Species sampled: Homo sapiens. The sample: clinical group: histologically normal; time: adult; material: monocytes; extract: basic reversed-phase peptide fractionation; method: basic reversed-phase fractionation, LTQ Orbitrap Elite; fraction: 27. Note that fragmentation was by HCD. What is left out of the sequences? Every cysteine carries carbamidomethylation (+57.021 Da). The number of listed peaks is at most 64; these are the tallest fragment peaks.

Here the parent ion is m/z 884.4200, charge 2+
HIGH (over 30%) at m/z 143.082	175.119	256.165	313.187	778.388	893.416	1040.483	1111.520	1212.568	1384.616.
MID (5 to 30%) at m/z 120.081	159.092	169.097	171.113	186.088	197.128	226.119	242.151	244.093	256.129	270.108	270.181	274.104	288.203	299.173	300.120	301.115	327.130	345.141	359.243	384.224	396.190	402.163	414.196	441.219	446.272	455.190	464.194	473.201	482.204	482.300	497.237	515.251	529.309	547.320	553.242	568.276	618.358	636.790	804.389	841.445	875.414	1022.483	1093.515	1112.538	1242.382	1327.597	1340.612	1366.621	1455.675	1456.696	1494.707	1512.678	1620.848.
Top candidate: (carb)-VLGAGDTAFDCATSALR
Assignment confidence: very high
PTMs: carbamylation on the N-terminus; Chemical formula: C73H118N22O27S; Theoretical neutral mass: 1766.8257 Da; Matched intensity: 74%; Protein: Dihydropyrimidine dehydrogenase [NADP(+)] (DPYD, Q12882); Species: Homo sapiens; Observed mass: 1766.825 Da
Fragment assignments: 175.119: y1 +R; 288.203: y2 +L; 359.243: y3 +A; 446.272: y4 +S; 547.320: y5 +T; 618.358: y6 +A; 778.388: y7 +C; 893.416: y8 +D; 1040.483: y9 +F; 1111.520: y10 +A; 1212.568: y11 +T; 1327.597: y12 +D; 1384.616: y13 +G; 1512.678: y15 +GA; 143.082: b1 +(carb)-V; 256.165: b2 +L; 313.187: b3 +G; 384.224: b4 +A; 529.309: y5-H2O; 1093.515: y10-H2O; 171.113: internal-LG; 186.088: internal-GAG; 242.151: internal-LGA; 244.093: internal-AGD; 274.104: internal-GDT; 299.173: internal-LGAG; 301.115: internal-GAGD; 345.141: internal-AGDT; 120.081: F immonium